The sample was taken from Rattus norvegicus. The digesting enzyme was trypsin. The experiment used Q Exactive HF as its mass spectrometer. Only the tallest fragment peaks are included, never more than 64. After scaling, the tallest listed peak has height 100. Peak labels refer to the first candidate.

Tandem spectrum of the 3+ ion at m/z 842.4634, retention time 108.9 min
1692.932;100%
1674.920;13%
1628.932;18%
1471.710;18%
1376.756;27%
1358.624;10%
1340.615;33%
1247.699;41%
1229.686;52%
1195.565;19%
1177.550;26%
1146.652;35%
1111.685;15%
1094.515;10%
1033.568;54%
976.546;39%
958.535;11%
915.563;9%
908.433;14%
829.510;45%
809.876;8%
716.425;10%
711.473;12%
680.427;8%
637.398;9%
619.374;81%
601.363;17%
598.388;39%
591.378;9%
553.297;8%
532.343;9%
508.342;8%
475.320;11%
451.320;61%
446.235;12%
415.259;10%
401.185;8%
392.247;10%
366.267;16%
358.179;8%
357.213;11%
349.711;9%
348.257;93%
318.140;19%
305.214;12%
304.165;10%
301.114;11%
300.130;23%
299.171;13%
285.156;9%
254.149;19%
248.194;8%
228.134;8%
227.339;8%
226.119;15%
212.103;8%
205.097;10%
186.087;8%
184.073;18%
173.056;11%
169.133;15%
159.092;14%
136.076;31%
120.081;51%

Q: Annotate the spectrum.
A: 318.14 [y3]; 475.32 [b2]; 532.34 [b3]; 619.37 [b4]; 716.43 [b5]; 829.51 [b6]; 976.55 [b7]; 1033.57 [b8]; 1146.65 [b9]; 1247.70 [b10]; 1692.93 [b14]; 173.06 [y2-NH3]; 300.13 [y3-H2O]; 301.11 [y3-NH3]; 601.36 [b4-H2O]; 958.54 [b7-H2O]; 1229.69 [b10-H2O]; 1376.76 [b11-H2O]; 1628.93 [b14-CH4SO]; 1674.92 [b14-H2O]; 591.38 [a4]; 186.09 [int(NA)]; 205.10 [int(FG)]; 228.13 [int(IN)]; 285.16 [int(GVQ)]; 299.17 [int(INA)]; 304.17 [int(VFG)]; 358.18 [int(PLM[Oxidation])]; 120.08 [imm F]; 305.21 [tag ion]

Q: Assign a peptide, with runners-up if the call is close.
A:
#1 [TMTpro]-GLGSPLM[Oxidation]GLTFINALVFGVQGN	0.99